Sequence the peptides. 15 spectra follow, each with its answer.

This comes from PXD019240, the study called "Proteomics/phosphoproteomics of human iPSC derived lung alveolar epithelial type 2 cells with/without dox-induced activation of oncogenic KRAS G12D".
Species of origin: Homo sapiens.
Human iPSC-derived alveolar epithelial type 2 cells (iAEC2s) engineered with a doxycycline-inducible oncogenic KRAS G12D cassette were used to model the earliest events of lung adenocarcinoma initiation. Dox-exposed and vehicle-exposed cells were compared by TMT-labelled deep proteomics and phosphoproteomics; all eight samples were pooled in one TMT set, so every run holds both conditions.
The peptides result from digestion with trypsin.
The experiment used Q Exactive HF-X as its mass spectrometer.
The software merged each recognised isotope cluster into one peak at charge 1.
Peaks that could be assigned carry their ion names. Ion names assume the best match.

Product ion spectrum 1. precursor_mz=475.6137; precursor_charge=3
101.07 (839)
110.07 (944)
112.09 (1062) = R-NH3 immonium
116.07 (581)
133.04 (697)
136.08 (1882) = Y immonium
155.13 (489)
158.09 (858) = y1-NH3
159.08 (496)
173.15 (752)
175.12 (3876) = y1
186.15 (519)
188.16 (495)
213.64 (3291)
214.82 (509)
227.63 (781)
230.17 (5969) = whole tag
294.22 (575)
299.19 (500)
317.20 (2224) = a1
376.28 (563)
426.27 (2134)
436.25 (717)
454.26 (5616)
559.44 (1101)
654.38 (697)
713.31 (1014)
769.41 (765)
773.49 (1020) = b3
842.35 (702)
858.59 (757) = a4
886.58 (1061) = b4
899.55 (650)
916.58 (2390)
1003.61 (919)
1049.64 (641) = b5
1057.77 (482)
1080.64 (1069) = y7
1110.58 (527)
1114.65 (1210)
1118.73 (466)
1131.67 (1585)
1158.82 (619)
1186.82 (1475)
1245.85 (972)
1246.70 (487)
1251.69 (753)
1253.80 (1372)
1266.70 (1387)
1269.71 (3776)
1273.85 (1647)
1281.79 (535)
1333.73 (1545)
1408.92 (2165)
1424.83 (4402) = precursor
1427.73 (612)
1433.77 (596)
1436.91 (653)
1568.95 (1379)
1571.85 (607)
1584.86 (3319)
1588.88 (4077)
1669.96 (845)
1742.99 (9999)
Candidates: {"[+229.1629]-DAK[+229.1629]LYSNR": "highly likely, 90%"}

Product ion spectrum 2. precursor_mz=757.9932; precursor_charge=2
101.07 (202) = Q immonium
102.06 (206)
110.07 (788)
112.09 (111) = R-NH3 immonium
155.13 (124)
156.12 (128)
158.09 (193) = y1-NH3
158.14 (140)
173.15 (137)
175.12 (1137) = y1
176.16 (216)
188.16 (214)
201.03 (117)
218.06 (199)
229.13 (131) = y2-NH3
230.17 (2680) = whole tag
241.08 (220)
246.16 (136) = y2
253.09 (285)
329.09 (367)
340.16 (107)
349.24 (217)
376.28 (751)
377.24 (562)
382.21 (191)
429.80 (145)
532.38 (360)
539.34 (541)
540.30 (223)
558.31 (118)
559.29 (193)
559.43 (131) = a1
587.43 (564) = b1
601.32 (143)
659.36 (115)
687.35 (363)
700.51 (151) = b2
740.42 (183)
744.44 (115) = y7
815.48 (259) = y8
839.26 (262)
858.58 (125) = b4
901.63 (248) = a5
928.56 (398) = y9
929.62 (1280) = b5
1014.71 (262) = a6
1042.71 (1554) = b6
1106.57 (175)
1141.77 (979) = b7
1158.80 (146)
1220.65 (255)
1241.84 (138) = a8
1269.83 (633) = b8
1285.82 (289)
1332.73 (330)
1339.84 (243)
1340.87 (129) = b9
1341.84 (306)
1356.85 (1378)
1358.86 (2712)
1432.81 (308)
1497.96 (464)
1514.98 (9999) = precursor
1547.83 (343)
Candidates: {"[+229.1629]-K[+229.1629]IASAIVQAR": "almost certain, 99%"}

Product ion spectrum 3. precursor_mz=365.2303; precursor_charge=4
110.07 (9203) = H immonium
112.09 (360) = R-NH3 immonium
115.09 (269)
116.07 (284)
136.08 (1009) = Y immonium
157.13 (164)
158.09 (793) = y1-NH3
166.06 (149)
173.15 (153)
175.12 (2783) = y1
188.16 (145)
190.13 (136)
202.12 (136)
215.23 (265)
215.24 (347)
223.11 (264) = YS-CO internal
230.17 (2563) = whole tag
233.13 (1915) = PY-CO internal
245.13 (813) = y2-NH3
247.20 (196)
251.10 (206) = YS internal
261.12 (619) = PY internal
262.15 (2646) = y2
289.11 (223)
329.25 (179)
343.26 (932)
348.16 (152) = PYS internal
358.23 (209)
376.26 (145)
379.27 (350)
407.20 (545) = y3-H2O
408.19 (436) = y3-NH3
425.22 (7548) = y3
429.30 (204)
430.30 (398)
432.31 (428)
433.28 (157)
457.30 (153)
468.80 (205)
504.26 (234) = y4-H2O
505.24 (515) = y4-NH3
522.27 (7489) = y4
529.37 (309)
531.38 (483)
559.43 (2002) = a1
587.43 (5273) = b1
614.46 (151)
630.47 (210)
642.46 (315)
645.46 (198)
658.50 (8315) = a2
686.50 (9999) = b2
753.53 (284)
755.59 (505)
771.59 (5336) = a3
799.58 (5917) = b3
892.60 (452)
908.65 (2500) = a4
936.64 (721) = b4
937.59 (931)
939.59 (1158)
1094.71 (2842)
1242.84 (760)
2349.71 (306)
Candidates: {"[+229.1629]-K[+229.1629]VIHPYSR": "almost certain, 99%"}

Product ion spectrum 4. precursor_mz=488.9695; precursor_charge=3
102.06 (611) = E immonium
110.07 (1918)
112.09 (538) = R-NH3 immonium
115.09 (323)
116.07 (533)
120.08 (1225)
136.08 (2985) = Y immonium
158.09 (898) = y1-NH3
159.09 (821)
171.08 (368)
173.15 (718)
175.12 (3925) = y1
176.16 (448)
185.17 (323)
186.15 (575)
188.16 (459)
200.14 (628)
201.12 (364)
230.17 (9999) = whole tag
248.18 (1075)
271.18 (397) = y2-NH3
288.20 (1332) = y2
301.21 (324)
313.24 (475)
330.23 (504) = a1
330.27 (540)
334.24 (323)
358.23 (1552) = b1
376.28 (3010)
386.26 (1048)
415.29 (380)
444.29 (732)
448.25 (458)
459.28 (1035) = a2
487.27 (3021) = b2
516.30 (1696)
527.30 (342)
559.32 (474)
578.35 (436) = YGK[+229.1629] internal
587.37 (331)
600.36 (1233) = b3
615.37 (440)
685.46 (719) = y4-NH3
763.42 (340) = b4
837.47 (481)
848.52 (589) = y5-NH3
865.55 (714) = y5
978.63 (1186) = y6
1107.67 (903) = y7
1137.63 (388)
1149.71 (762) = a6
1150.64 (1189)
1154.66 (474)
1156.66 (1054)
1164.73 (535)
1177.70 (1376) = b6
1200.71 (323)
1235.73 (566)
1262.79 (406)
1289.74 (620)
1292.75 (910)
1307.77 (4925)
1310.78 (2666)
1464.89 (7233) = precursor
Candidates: {"[+229.1629]-QELYGK[+229.1629]LR": "almost certain, 99%"}

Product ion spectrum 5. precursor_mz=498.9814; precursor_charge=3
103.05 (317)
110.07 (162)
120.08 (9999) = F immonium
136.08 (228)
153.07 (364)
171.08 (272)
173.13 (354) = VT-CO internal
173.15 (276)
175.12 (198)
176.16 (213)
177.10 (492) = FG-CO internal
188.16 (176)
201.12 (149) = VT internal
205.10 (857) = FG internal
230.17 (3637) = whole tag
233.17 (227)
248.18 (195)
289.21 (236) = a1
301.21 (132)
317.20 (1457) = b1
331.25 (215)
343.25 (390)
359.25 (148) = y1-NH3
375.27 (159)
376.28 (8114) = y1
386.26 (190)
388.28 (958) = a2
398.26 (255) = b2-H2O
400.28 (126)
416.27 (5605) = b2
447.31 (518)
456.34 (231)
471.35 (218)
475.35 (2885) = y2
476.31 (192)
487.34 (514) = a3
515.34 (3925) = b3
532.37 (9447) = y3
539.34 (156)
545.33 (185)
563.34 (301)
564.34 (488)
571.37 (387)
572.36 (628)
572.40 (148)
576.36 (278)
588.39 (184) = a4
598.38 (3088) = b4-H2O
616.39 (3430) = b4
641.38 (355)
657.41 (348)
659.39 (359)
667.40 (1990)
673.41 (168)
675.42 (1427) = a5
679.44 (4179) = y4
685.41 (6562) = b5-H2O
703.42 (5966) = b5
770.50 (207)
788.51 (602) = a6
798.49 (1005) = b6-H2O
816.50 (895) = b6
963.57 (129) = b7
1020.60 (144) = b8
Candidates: {"[+229.1629]-SVVTSIFGVK[+229.1629]": "almost certain, 99%"}

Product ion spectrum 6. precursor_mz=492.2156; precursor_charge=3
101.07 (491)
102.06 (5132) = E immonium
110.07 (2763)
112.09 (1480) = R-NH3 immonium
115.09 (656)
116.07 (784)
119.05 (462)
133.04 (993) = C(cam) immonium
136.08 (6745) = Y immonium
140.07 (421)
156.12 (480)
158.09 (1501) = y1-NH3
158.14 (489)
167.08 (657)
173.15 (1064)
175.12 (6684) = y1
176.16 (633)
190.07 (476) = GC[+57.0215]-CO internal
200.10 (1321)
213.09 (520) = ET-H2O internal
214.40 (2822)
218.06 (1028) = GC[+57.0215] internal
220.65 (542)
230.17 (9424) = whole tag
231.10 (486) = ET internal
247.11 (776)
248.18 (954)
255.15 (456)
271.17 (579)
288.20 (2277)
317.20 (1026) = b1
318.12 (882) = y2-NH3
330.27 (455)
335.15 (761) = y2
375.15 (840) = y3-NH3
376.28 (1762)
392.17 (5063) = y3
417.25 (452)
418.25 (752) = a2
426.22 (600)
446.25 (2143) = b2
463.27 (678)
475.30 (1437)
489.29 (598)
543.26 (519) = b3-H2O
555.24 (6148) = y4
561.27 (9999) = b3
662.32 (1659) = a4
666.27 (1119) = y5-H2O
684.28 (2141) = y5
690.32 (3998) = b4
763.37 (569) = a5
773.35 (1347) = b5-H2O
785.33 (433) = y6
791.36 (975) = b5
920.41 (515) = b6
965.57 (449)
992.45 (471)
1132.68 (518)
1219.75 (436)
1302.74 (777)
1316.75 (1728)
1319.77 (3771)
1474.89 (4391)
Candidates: {"[+229.1629]-SEDETEYGC[+57.0215]R": "almost certain, 99%"}

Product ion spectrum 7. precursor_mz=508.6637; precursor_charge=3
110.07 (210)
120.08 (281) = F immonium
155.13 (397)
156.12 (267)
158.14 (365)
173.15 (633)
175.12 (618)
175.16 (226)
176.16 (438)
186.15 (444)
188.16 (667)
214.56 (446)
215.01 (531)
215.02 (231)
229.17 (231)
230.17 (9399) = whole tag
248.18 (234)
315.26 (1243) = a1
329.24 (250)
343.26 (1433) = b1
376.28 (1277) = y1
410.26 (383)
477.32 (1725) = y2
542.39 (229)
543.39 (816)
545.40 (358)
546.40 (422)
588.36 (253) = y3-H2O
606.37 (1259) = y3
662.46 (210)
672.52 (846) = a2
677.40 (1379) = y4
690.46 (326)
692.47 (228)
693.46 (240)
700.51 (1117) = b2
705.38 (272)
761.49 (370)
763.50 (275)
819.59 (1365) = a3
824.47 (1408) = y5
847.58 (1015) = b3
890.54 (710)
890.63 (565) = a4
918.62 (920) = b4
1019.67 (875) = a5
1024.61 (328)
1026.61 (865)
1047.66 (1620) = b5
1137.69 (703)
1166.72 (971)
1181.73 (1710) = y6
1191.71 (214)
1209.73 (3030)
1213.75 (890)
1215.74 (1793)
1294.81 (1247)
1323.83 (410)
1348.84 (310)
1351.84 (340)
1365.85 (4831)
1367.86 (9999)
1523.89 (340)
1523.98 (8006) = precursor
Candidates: {"[+229.1629]-IK[+229.1629]FAETK[+229.1629]": "almost certain, 99%"}

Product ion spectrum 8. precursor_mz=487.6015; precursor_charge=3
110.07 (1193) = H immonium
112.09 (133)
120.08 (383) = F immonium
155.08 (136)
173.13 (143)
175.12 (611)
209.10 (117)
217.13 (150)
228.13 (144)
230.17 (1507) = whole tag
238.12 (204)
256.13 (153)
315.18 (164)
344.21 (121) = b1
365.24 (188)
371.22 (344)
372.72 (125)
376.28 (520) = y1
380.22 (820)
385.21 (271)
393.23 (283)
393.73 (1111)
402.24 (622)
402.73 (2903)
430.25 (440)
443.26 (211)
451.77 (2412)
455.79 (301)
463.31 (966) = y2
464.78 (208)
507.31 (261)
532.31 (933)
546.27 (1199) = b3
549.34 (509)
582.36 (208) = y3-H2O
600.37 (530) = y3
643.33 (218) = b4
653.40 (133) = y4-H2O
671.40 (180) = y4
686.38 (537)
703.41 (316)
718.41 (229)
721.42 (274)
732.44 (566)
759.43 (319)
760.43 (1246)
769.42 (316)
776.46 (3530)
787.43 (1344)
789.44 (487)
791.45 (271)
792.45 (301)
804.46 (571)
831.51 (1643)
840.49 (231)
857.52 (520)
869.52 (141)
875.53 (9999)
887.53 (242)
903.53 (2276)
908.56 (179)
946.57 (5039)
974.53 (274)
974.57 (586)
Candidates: {"[+229.1629]-NSDPFAHSK[+229.1629]": "highly likely, 90%"}

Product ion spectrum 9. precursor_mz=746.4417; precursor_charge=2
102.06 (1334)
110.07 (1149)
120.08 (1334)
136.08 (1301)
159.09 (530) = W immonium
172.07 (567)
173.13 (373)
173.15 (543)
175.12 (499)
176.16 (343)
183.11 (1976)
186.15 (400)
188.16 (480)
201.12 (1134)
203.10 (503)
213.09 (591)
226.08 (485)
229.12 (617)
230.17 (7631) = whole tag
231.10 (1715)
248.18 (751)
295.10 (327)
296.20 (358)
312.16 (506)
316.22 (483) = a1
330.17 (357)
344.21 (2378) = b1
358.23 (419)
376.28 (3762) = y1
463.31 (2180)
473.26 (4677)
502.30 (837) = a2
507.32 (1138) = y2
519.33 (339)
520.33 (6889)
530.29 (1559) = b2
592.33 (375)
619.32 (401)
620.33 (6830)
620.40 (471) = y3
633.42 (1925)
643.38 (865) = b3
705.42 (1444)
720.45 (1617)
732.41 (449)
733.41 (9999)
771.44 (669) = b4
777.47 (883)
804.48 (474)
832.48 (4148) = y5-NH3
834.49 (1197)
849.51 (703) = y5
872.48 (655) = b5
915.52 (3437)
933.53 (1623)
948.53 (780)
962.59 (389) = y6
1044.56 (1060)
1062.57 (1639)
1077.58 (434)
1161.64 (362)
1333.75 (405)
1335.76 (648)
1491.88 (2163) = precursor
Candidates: {"[+229.1629]-NWIQTIMK[+229.1629]": "almost certain, 99%"}

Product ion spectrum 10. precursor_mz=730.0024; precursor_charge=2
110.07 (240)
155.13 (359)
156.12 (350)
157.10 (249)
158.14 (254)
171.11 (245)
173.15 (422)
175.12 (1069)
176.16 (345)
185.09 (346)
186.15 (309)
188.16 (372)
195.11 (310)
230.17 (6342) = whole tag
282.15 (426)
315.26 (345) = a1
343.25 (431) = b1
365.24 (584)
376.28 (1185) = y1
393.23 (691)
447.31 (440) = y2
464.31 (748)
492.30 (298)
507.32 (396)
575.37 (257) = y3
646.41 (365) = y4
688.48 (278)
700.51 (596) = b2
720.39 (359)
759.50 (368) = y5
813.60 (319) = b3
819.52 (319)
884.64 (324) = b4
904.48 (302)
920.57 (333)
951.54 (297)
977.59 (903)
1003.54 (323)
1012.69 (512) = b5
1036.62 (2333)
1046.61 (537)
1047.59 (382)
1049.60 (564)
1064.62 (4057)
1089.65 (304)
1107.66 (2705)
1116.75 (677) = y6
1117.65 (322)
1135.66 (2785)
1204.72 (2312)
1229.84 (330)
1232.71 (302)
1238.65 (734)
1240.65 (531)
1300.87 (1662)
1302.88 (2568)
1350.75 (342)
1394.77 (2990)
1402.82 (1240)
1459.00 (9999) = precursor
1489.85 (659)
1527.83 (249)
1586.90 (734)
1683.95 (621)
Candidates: {"[+229.1629]-IK[+229.1629]LAQAK[+229.1629]": "highly likely, 90%"}

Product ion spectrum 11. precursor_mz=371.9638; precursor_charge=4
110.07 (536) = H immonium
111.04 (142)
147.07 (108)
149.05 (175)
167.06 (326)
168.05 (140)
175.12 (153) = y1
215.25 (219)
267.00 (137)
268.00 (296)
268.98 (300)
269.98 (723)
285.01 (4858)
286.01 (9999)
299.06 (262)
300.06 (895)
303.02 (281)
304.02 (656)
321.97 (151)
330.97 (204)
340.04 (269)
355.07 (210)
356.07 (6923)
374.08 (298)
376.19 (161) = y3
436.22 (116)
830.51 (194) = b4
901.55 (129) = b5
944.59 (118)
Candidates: {"[+229.1629]-GGK[+229.1629]EAAHSNR": "highly likely, 90%"}

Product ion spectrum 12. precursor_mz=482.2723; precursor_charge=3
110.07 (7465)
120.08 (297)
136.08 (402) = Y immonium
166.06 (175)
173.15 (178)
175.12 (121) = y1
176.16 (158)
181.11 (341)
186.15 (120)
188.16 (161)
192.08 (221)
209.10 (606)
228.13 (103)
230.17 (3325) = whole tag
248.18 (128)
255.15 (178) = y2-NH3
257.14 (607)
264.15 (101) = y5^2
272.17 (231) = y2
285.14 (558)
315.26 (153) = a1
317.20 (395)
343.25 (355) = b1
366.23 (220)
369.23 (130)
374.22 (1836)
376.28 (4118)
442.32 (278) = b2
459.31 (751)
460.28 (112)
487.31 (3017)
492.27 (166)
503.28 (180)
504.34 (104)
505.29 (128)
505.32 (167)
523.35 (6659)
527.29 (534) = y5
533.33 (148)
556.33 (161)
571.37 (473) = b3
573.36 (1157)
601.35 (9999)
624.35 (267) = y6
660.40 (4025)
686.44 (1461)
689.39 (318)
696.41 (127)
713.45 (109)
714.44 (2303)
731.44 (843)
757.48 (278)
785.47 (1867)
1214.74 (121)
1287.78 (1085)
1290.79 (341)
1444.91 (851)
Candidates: {"[+229.1629]-IVEYSPPSAPR": "highly likely, 90%"}

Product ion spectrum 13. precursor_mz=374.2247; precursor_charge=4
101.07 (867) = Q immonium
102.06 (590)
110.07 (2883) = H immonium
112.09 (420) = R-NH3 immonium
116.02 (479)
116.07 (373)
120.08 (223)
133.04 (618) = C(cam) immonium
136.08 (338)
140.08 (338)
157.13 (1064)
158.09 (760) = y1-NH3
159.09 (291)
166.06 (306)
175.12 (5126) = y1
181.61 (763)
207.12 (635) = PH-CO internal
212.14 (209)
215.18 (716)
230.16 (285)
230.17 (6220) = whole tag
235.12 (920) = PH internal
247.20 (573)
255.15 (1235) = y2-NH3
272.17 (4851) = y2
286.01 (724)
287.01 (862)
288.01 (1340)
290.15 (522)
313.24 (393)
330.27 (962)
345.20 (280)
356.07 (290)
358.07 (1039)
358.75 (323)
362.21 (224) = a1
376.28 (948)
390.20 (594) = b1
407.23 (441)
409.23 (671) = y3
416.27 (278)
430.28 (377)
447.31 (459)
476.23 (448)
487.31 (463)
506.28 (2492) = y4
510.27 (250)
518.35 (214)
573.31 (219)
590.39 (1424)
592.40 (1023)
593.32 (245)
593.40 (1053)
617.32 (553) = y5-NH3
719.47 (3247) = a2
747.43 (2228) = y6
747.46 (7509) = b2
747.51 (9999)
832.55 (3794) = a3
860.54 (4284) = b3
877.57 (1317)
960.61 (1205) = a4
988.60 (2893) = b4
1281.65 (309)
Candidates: {"[+229.1629]-C[+57.0215]K[+229.1629]IQPHPR": "almost certain, 99%"}

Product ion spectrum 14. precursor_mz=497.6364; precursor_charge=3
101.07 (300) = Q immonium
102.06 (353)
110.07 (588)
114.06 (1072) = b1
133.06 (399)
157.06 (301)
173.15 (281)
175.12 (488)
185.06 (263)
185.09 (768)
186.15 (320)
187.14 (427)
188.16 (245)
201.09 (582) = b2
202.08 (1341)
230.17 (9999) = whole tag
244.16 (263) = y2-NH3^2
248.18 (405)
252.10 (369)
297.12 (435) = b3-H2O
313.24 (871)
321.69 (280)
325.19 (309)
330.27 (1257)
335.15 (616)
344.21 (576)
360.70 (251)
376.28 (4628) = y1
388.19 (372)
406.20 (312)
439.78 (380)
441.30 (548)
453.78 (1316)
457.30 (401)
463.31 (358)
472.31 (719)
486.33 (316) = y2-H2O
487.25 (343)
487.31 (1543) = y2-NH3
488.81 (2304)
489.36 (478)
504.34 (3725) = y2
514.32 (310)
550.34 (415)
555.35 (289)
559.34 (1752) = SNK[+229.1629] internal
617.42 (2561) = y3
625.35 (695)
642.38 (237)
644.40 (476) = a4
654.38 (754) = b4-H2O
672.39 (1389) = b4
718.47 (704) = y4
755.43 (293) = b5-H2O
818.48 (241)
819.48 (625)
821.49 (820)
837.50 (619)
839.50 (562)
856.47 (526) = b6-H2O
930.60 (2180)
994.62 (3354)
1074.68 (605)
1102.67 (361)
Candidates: {"[+42.0106]-ASNK[+229.1629]TTLQK[+229.1629]": "almost certain, 99%"}

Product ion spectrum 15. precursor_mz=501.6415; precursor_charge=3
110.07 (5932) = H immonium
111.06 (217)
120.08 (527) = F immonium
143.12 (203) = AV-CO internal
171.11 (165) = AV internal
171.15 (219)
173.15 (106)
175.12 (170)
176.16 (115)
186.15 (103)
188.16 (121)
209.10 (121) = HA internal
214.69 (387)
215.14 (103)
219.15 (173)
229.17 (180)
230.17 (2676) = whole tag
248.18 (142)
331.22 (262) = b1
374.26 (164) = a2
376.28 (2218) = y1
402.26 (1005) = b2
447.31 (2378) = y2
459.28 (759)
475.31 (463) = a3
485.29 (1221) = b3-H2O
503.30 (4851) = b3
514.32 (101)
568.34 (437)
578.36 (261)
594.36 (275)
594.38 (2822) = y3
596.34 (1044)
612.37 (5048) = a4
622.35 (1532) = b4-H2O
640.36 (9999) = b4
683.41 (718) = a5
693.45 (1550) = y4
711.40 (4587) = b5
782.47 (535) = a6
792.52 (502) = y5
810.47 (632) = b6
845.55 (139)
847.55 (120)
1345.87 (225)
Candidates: {"[+229.1629]-TATHAVVFAK[+229.1629]": "almost certain, 99%"}